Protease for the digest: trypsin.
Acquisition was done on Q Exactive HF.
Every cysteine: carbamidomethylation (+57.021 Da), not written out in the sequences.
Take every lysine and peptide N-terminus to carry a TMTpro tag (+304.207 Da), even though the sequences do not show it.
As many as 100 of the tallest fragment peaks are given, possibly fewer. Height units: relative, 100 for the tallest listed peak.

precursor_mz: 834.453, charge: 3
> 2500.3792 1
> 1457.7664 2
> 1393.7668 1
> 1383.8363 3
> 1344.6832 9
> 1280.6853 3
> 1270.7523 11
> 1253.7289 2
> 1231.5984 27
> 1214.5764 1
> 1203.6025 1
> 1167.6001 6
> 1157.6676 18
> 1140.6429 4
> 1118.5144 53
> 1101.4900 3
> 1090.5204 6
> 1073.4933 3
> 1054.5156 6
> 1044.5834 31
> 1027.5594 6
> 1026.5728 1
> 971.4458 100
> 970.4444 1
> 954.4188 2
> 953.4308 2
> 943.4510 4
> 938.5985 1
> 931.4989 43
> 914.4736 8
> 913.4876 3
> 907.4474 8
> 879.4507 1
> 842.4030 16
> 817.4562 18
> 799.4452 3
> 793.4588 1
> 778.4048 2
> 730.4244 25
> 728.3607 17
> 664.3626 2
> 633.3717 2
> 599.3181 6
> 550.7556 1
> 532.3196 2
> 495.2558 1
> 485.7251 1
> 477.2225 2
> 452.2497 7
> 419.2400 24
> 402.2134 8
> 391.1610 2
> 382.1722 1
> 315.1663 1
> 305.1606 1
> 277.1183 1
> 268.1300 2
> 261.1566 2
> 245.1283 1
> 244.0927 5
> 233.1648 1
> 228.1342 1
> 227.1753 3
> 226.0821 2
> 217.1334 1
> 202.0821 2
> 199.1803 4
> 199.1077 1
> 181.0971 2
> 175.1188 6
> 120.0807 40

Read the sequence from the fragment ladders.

With m/z 834.453 and charge 3+, the precursor has a neutral mass of 2500.337 Da.

In the y series, reading runs from the C-terminus and begins at water plus a proton (19.018):
y1 175.1188: +156.1010 = R
y3 419.2400: +244.1212 = maybe F + P, or L/I + M; order not shown
y4 532.3196: +113.0796 = L/I
y5 633.3717: +101.0521 = T
y6 730.4244: +97.0527 = P
y7 817.4562: +87.0318 = S
y8 931.4989: +114.0427 = N
y9 1044.5834: +113.0845 = L/I
y10 1157.6676: +113.0842 = L/I
y11 1270.7523: +113.0847 = L/I
y12 1383.8363: +113.0840 = L/I
Mass difference, last y ion to MH+: 1117.51 = an unresolved gap

b-ion ladder, read starting at the N-terminus, from a single proton (1.007):
b1 452.2497: +451.2424 = M(+15.99) with the terminal +304.21
b2 599.3181: +147.0684 = F
b3 728.3607: +129.0426 = E
b4 842.4030: +114.0423 = N
b5 971.4458: +129.0428 = E
b6 1118.5144: +147.0686 = F
b7 1231.5984: +113.0840 = L/I
b8 1344.6832: +113.0848 = L/I
b9 1457.7664: +113.0832 = L/I

What the steps support is M[Oxidation]FENEFLLLLNSPTL[244.1212 Da]R; they leave the rest open. L is written for L/I.

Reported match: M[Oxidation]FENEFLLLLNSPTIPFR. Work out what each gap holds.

244.1212 Da is PF, whose residues add up to 244.121.
The peptide's calculated mass is 2500.336 Da.

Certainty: almost certain
Peak assignments: b5 = 971.4458 | b6 = 1118.5144 | y8 = 931.4989 | immonium F = 120.0807 | y9 = 1044.5834 | b7 = 1231.5984 | y6 = 730.4244 | y3 = 419.2400 | y7 = 817.4562 | y10 = 1157.6676 | b3 = 728.3607 | b4 = 842.4030 | y11 = 1270.7523 | b8 = 1344.6832 | y3-NH3 = 402.2134 | y8-NH3 = 914.4736 | b5-CH4SO = 907.4474 | b1 = 452.2497 | y1 = 175.1188 | y9-NH3 = 1027.5594 | b7-CH4SO = 1167.6001 | b6-CH4SO = 1054.5156 | a6 = 1090.5204 | b2 = 599.3181 | int(EN) = 244.0927 | int(LL-CO) = 199.1803 | y10-NH3 = 1140.6429 | a5 = 943.4510 | int(LL) = 227.1753 | y12 = 1383.8363 | b6-NH3 = 1101.4900 | b8-CH4SO = 1280.6853 | y8-H2O = 913.4876 | y7-H2O = 799.4452 | y11-NH3 = 1253.7289 | b9 = 1457.7664 | int(FEN) = 391.1610 | b5-NH3 = 954.4188 | int(NS) = 202.0821 | int(EN-H2O) = 226.0821 | y4 = 532.3196 | int(PT-H2O) = 181.0971 | b3-CH4SO = 664.3626 | b5-H2O = 953.4308 | y5 = 633.3717 | b4-CH4SO = 778.4048 | a7 = 1203.6025 | int(PF-CO) = 217.1334 | y2-NH3 = 305.1606 | int(LN) = 228.1342 | int(PF) = 245.1283 | int(LNS) = 315.1663 | int(FE) = 277.1183 | y9-H2O = 1026.5728 | b9-CH4SO = 1393.7668 | int(PT) = 199.1077 | b7-NH3 = 1214.5764